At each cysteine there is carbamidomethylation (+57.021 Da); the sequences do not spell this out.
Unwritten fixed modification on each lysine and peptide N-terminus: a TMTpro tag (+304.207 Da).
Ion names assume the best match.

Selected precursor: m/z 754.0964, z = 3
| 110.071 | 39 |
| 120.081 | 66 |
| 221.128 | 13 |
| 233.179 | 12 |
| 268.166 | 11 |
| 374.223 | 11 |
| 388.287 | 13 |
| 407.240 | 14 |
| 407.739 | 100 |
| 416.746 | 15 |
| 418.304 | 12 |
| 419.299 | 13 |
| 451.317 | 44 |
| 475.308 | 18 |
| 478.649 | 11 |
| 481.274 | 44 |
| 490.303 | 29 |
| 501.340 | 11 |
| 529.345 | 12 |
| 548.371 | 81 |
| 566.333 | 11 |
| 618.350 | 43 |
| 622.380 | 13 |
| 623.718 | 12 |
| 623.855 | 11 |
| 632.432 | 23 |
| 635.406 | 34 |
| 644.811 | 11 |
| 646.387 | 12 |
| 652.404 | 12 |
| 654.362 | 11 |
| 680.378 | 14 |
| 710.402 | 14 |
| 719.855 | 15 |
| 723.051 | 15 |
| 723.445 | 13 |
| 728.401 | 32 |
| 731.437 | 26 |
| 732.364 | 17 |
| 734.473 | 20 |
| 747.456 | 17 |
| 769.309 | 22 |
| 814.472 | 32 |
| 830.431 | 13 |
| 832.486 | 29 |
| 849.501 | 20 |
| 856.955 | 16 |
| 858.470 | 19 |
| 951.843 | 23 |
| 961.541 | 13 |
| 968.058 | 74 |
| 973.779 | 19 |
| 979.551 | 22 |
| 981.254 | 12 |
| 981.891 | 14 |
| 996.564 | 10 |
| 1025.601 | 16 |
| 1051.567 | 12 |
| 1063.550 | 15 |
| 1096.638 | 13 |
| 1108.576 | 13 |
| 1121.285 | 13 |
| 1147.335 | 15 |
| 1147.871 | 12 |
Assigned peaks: 451.32 = y1; 548.37 = y2; 635.41 = y3; 734.47 = y4; 849.50 = y5; 996.56 = y6; 490.30 = b3; 618.35 = b4; 731.44 = b5; 832.49 = b6; 979.55 = b7; 416.75 = y5-NH3^2+; 814.47 = b6-H2O; 961.54 = b7-H2O; 120.08 = F immonium
Possible sequences:
1. GGAQITFLATFDVSPK (high)
Molecular formula: C92[13C]14H168N20[15N]4O29; Precursor error: -3.8 ppm; Backbone bonds with an ion: 11 of 15; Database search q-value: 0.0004; Protein's organism: Homo sapiens

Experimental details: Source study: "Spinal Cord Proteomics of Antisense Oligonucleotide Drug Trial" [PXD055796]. Species of origin: Homo sapiens. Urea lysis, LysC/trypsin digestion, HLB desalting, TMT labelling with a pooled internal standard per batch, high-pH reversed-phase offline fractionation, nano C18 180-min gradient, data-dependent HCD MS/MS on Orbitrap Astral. The protease used was trypsin. Peptides were fragmented with HCD and the spectra were recorded on Orbitrap Astral.